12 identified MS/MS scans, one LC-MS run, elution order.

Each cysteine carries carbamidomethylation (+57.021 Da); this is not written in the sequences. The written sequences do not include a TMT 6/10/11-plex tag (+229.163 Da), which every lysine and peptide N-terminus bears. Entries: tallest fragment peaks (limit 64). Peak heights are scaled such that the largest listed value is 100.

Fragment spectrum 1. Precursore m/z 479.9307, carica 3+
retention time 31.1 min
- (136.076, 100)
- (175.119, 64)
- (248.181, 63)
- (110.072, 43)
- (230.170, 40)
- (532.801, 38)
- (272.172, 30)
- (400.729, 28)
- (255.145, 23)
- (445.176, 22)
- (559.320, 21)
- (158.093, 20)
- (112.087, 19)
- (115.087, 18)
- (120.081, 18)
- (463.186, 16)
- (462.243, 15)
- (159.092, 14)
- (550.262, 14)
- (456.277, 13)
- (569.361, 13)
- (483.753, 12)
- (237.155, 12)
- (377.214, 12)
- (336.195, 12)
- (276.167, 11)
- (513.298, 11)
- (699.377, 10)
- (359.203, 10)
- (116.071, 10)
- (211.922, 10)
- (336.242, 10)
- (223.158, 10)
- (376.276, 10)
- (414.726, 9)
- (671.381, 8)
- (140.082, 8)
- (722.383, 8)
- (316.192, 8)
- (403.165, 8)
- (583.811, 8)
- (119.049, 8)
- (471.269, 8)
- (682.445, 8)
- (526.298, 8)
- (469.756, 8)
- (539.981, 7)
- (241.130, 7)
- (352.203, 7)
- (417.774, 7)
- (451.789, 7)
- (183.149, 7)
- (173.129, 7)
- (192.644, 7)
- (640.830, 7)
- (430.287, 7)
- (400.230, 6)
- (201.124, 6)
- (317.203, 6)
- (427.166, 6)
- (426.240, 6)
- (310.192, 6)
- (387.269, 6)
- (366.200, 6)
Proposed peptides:
- SRGWYSISPR (0.99)
PTMs: only the fixed ones
Measured neutral mass: 1436.770 Da
Labelled peaks:
ion	m/z
imm(R-NH3)	112.087
imm(Y)	136.076
y1-NH3	158.093
imm(W)	159.092
y1	175.119
tag ion	230.170
b2 2+	237.155
y2-NH3	255.145
y2	272.172
b1	317.203
y3	359.203
b2-NH3	456.277
b6 2+	483.753
b3-NH3	513.298
WYSI internal	550.262
y5	559.320
b8 2+	583.811
b4-NH3	699.377
y6	722.383

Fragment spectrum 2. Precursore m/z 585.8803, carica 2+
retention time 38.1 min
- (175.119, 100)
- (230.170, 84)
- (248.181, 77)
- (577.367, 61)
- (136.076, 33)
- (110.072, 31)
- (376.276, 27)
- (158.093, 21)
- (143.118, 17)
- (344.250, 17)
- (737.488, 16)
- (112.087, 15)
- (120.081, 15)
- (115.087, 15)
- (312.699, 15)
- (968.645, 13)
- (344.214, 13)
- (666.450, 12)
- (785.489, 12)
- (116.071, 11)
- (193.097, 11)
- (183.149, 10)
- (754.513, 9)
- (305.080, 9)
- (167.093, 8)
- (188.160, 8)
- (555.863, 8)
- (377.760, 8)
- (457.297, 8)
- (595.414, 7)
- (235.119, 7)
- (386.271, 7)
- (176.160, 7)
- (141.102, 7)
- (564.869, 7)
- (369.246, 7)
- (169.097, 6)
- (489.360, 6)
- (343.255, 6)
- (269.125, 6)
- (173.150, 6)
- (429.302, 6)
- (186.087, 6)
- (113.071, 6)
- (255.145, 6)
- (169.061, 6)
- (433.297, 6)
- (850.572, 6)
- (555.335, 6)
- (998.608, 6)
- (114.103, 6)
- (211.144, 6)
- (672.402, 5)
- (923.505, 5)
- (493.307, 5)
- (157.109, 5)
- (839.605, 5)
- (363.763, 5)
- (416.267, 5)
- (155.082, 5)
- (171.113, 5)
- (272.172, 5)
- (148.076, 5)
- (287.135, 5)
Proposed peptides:
- RLLAALER (0.98)
PTMs: only the fixed ones
Measured neutral mass: 1169.746 Da
Labelled peaks:
ion	m/z
imm(R-NH3)	112.087
y1-H2O	157.109
y1-NH3	158.093
y1	175.119
tag ion	230.170
y2-NH3	287.135
b5-NH3 2+	369.246
b5 2+	377.760
b1	386.271
parent-NH3 2+	577.367
b3-NH3	595.414
b4-NH3	666.450
y6	672.402
b5-NH3	737.488
b5	754.513
y7	785.489
b6-NH3	850.572

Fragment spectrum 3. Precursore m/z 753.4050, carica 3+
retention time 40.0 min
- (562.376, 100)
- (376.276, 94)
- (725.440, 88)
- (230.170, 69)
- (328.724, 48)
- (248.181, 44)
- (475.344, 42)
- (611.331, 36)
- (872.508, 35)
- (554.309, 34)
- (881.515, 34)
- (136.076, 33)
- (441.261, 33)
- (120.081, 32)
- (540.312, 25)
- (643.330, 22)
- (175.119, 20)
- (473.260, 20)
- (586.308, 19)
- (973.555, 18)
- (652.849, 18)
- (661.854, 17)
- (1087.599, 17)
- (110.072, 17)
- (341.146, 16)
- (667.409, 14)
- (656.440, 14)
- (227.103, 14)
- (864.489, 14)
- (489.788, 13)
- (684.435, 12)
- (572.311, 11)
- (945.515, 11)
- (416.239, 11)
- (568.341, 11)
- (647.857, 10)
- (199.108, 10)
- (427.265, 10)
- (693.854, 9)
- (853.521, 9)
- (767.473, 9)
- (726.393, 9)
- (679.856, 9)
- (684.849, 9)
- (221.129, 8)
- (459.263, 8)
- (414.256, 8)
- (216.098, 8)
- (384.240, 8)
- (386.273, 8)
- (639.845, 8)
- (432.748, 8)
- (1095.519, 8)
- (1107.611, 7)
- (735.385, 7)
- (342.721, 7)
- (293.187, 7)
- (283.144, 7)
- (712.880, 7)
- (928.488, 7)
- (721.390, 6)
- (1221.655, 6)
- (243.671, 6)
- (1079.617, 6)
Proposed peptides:
- RQAVM[Oxidation]NPENTFYSVK (0.99)
PTMs: oxidation on M5
Measured neutral mass: 2257.193 Da
Labelled peaks:
ion	m/z
imm(F)	120.081
imm(Y)	136.076
PE-CO internal	199.108
NT internal	216.098
PE internal	227.103
tag ion	230.170
b3 2+	293.187
NPE internal	341.146
b4 2+	342.721
y1	376.276
b1	386.273
b5 2+	416.239
b6 2+	473.260
y2	475.344
y3	562.376
b3-NH3	568.341
b8 2+	586.308
b9 2+	643.330
a4	656.440
b4-NH3	667.409
b4	684.435
b10-H2O 2+	684.849
b10 2+	693.854
y4	725.440
b5-CH4SO	767.473
y5	872.508
b6-CH4SO	881.515
b6-NH3	928.488
b6	945.515
y6	973.555
y7	1087.599
b8-CH4SO	1107.611
b9-CH4SO	1221.655

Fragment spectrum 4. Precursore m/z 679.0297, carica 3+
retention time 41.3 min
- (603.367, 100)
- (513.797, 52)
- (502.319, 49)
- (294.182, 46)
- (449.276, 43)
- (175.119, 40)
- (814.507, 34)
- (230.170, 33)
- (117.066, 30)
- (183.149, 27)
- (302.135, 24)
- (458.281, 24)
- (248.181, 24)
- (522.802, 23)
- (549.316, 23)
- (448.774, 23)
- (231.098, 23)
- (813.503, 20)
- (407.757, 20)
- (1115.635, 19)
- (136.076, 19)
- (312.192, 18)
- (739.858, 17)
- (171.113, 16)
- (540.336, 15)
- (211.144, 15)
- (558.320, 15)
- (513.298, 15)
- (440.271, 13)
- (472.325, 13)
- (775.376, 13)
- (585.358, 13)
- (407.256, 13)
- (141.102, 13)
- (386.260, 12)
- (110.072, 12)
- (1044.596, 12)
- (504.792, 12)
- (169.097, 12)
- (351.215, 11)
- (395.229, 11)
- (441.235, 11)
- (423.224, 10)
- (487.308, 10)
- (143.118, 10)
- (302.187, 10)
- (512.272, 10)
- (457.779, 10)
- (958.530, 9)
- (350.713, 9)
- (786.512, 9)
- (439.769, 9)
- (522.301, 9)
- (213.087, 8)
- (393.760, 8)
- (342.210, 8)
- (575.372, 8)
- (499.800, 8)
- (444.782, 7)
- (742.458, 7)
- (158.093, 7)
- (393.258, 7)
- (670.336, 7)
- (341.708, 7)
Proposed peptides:
- DADRYNISEGQAVVIR (0.90)
PTMs: only the fixed ones
Measured neutral mass: 2034.067 Da
Labelled peaks:
ion	m/z
imm(Y)	136.076
y1-NH3	158.093
y1	175.119
tag ion	230.170
b4-NH3	670.336
b11 2+	739.858
y7	742.458
b12 2+	775.376
y9	958.530

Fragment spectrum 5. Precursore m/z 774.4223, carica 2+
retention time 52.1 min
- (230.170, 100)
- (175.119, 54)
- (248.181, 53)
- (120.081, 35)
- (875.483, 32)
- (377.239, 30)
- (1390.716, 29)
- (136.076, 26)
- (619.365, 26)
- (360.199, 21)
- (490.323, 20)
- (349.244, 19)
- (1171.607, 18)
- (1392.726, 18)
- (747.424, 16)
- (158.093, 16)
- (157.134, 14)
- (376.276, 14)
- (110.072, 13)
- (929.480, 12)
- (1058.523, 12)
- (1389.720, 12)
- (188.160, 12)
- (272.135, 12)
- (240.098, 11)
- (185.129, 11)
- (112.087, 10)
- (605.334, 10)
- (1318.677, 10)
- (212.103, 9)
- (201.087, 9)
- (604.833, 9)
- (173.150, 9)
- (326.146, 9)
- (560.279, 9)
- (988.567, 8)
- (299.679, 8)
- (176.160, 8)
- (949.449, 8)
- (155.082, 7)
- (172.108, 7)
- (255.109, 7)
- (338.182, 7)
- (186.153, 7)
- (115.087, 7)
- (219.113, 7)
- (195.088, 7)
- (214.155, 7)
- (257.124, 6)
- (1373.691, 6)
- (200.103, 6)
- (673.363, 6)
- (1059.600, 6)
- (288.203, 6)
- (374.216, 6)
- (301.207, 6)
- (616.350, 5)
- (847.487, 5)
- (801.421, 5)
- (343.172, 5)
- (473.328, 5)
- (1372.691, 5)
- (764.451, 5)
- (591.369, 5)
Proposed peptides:
- FLEQQIAEANR (0.99)
PTMs: only the fixed ones
Measured neutral mass: 1546.830 Da
Labelled peaks:
ion	m/z
imm(R-NH3)	112.087
imm(F)	120.081
IA-CO internal	157.134
y1-NH3	158.093
y1	175.119
IA internal	185.129
AE internal	201.087
tag ion	230.170
QQ internal	257.124
y2-NH3	272.135
y3-NH3	343.172
a1	349.244
y3	360.199
b1	377.239
b2	490.323
y5	560.279
a3	591.369
b3	619.365
y6	673.363
b4	747.424
y7	801.421
a5	847.487
b5	875.483
y8	929.480
b6	988.567
y9	1058.523
b7	1059.600
y10	1171.607

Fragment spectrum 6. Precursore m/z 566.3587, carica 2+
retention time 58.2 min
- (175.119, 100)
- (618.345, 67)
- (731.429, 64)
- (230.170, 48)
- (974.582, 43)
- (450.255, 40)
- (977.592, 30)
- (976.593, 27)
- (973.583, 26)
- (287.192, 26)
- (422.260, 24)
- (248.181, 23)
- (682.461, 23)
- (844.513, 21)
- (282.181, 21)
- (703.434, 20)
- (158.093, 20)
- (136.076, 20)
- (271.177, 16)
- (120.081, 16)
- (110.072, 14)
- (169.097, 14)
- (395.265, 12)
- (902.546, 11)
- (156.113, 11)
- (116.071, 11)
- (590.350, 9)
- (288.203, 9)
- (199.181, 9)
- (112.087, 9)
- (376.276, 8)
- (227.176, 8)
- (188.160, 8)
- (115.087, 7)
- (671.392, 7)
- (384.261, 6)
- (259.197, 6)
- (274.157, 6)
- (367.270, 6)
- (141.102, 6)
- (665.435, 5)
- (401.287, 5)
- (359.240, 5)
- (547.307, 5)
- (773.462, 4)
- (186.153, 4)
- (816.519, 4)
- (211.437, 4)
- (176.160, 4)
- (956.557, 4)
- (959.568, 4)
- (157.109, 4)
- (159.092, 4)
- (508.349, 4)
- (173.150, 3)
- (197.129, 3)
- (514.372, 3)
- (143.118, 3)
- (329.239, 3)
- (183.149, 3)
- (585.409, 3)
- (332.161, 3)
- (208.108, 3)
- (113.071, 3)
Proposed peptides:
- GYPALLLR (0.99)
PTMs: only the fixed ones
Measured neutral mass: 1130.703 Da
Labelled peaks:
ion	m/z
imm(R-NH3)	112.087
imm(Y)	136.076
PA-CO internal	141.102
y1-H2O	157.109
y1-NH3	158.093
PA internal	169.097
y1	175.119
LL-CO internal	199.181
LL internal	227.176
tag ion	230.170
a1	259.197
y2-NH3	271.177
PAL internal	282.181
b1	287.192
y2	288.203
YPA internal	332.161
y3-NH3	384.261
PALL internal	395.265
y3	401.287
a2	422.260
b2	450.255
PALLL internal	508.349
y4	514.372
b3	547.307
y5	585.409
a4	590.350
b4	618.345
y6-NH3	665.435
y6	682.461
a5	703.434
b5	731.429
a6	816.519
b6	844.513

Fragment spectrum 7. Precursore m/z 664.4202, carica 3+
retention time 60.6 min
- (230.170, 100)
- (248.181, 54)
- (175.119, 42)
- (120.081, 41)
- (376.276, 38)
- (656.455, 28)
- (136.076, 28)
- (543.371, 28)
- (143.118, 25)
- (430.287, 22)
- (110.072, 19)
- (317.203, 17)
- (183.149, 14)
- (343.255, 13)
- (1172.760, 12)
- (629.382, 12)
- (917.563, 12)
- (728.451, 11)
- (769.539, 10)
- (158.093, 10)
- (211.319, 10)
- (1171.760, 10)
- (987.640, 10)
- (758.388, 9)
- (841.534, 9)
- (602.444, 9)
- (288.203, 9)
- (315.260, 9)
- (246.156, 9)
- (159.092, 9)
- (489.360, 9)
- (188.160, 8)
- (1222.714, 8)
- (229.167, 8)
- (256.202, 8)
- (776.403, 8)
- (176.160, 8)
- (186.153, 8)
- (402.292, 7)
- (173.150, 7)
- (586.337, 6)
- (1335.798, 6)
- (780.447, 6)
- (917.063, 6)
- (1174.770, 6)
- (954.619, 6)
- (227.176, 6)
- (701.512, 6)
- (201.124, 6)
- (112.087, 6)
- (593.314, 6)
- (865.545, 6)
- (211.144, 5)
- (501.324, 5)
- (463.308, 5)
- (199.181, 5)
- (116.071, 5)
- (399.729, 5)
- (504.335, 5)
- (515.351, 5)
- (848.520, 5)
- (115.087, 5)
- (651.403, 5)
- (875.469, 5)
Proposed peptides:
- SILLLTQQGYIKR (0.99)
PTMs: only the fixed ones
Measured neutral mass: 1990.239 Da
Labelled peaks:
ion	m/z
imm(R-NH3)	112.087
imm(Y)	136.076
y1-NH3	158.093
y1	175.119
tag ion	230.170
b1	317.203
a2	402.292
b2	430.287
y2-NH3	515.351
b3	543.371
b4	656.455
b5	769.539
y5-NH3	848.520
y5	865.545
y8	1222.714
y9	1335.798

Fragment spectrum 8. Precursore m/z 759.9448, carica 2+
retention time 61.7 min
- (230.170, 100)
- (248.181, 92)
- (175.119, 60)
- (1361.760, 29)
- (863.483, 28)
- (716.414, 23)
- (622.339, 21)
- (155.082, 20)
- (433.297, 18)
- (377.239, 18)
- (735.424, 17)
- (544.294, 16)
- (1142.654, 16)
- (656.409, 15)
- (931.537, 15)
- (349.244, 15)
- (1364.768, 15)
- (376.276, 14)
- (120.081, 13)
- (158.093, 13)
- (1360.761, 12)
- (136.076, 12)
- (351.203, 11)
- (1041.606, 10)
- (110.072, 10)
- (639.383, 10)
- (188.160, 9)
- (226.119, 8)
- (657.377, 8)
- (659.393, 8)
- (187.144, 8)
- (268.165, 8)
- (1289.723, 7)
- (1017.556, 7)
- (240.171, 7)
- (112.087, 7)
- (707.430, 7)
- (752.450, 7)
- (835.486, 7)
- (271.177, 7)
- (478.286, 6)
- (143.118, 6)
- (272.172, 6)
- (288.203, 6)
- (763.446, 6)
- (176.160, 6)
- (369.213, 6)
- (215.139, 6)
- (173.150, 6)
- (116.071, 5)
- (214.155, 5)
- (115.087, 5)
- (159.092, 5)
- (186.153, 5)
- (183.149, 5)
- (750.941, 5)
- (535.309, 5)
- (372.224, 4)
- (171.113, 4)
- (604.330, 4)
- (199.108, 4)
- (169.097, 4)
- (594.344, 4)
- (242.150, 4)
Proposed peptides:
- FTGSLQPGITLR (0.99)
PTMs: only the fixed ones
Measured neutral mass: 1517.875 Da
Labelled peaks:
ion	m/z
imm(R-NH3)	112.087
imm(F)	120.081
y1-NH3	158.093
y1	175.119
tag ion	230.170
PGI internal	268.165
y2-NH3	271.177
y2	288.203
a1	349.244
PGIT internal	369.213
y3-NH3	372.224
b1	377.239
b2	478.286
b3	535.309
a4	594.344
b4-H2O	604.330
b4	622.339
y6-NH3	639.383
y6	656.409
a5	707.430
b5	735.424
parent-H2O 2+	750.941
a6	835.486
b6	863.483
b8	1017.556
y10	1041.606
y11	1142.654

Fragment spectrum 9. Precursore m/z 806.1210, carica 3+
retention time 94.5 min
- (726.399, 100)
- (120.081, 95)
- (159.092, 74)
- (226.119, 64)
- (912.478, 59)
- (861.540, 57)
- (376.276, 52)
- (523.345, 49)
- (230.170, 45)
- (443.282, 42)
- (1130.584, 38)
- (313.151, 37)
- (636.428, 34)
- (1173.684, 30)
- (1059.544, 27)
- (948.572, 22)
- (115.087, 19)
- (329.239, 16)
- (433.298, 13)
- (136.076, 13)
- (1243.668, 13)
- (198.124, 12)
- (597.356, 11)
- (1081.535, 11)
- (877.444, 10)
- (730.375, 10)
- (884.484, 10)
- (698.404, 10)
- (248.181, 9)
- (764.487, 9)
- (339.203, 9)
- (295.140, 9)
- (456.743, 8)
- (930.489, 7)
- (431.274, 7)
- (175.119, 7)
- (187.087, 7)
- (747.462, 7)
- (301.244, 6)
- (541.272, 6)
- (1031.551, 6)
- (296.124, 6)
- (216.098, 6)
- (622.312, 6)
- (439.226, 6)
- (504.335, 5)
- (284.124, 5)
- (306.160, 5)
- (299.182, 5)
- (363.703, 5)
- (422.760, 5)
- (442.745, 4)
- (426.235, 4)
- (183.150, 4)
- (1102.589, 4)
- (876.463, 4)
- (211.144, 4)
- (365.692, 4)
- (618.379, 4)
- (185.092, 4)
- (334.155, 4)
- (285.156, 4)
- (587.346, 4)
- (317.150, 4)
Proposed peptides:
- VNPGEWFALPQSPQLFK (0.99)
PTMs: only the fixed ones
Measured neutral mass: 2415.341 Da
Labelled peaks:
ion	m/z
imm(F)	120.081
imm(W)	159.092
LP-CO internal	183.150
SP internal	185.092
PQ-CO internal	198.124
LP internal	211.144
QS internal	216.098
PQ internal	226.119
tag ion	230.170
PGE internal	284.124
PQS-H2O internal	295.140
a1	301.244
WF-CO internal	306.160
PQS internal	313.151
b1	329.239
WF internal	334.155
LPQ internal	339.203
y1	376.276
y5-NH3 2+	422.760
LPQS internal	426.235
y5 2+	431.274
b2	443.282
y2	523.345
y8 2+	587.346
b4	597.356
y3	636.428
a5	698.404
b5	726.399
y4-NH3	747.462
y4	764.487
y5	861.540
a6	884.484
b6	912.478
y6	948.572
a7	1031.551
b7	1059.544
a8	1102.589
b8	1130.584
y8	1173.684
b9	1243.668
Probable second peptide in the scan: SPGAMGFFGLAYLEENAGK (3+, m/z 806.43): y2 433.298, y3 504.335, y4 618.379, b6 730.375, y6 876.463, b7 877.444, b9 1081.535

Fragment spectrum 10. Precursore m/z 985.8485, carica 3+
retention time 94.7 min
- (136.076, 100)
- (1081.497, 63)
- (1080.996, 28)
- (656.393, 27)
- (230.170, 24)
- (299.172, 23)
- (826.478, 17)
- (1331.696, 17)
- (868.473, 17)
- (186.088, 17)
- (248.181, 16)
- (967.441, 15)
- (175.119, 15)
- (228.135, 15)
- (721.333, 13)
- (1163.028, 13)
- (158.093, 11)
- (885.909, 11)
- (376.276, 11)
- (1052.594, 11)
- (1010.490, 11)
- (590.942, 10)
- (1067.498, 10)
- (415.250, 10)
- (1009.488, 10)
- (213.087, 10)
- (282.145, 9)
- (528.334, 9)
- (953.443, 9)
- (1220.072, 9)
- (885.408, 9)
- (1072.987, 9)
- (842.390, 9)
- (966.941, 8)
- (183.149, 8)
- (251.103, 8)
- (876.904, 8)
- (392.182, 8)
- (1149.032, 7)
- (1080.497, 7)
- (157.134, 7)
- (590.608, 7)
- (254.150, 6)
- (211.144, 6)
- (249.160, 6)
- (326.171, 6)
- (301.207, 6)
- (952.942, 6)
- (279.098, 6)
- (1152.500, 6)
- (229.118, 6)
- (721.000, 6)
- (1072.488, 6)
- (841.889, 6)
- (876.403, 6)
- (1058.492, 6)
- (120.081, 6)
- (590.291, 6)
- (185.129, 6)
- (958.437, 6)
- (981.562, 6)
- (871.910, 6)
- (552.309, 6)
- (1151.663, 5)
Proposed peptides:
- QGIQPDLAVEQSEPLFAEAIASAADR (0.90)
PTMs: only the fixed ones
Measured neutral mass: 2954.524 Da
Labelled peaks:
ion	m/z
imm(F)	120.081
y1-NH3	158.093
y1	175.119
tag ion	230.170
b2	415.250
b3	528.334
y6	590.291
b4	656.393
b6	868.473
b7	981.562
b8	1052.594
b9	1151.663
y13	1331.696

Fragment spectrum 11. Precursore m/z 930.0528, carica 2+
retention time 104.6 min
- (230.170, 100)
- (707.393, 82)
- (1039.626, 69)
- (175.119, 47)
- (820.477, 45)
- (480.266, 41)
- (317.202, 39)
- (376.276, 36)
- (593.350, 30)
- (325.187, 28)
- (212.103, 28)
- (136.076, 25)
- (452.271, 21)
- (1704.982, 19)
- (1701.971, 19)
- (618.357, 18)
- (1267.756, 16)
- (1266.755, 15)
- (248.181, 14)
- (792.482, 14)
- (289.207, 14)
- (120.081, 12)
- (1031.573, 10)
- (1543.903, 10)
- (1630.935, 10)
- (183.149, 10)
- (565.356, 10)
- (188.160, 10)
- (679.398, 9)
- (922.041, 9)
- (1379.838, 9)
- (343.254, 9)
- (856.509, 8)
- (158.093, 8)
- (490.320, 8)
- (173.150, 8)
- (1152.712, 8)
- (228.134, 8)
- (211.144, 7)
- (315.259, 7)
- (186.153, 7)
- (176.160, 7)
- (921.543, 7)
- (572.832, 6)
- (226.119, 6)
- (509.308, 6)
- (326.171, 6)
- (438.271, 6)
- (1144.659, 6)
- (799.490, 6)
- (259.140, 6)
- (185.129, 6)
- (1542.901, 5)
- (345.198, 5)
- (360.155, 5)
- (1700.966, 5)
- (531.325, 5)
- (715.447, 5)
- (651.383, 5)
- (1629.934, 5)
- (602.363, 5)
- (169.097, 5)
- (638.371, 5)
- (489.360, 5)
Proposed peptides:
- SYLNIPNIIAAALTR (0.99)
PTMs: only the fixed ones
Measured neutral mass: 1858.091 Da
Labelled peaks:
ion	m/z
imm(Y)	136.076
y1-NH3	158.093
y1	175.119
IP-CO internal	183.149
IA internal	185.129
IP internal	211.144
PN internal	212.103
LN internal	228.134
tag ion	230.170
y2-NH3	259.140
a1	289.207
b1	317.202
NIP internal	325.187
LNIP internal	438.271
a2	452.271
b2	480.266
PNIIA internal	509.308
y5	531.325
a3	565.356
b3	593.350
y6	602.363
a4	679.398
b4	707.393
y7	715.447
a5	792.482
b5	820.477
parent-NH3 2+	921.543
parent-NH3 2+ isotope	922.041
b7	1031.573
y10	1039.626
b8	1144.659
y11	1152.712
y12	1266.755
y12 isotope	1267.756
y13	1379.838
y14	1542.901

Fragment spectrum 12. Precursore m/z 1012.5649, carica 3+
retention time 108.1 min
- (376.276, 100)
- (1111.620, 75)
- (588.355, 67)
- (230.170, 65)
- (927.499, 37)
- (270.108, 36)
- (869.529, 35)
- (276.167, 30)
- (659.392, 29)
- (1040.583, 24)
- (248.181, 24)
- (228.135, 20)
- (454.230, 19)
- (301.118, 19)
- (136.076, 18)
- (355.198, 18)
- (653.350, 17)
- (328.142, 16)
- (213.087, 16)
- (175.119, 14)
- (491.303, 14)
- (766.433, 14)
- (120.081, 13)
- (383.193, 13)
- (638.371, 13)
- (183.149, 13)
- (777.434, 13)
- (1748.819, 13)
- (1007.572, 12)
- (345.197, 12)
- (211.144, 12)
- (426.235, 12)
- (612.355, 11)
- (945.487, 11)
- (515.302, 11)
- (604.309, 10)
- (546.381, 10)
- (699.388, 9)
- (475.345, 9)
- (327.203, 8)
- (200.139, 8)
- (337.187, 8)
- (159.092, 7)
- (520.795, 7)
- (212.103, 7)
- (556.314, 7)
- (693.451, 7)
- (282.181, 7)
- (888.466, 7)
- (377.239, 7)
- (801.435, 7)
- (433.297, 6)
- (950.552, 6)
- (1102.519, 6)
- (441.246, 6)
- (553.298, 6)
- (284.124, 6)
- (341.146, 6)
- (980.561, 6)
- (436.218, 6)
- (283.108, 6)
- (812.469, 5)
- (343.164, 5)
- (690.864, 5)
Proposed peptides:
- EGPVSLDLAPDGLAVIFDQPIAPDK (0.90)
PTMs: only the fixed ones
Measured neutral mass: 3034.673 Da
Labelled peaks:
ion	m/z
imm(F)	120.081
tag ion	230.170
PDG internal	270.108
LAP internal	282.181
APD internal	284.124
DQP internal	341.146
y1	376.276
PDGL internal	383.193
DQPI internal	454.230
y2	491.303
PDGLAV internal	553.298
y3	588.355
b4	612.355
y4	659.392
b5	699.388
b6	812.469
y6	869.529
b7	927.499
y7-NH3	980.561
b8	1040.583
b9	1111.620

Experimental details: Sampled organism(s): Synechococcus elongatus PCC 7942 = FACHB-805. Protein pellets digested with trypsin in ammonium bicarbonate/trifluoroethanol after TCEP/iodoacetamide; C18 StageTip cleanup; TMT labelling, pooled, SepPak cleanup; nanoLC C18 125 min gradient; Q Exactive HF-X, top-10 HCD. Recorded for this sample: strain: PCC 7942. Protease: trypsin.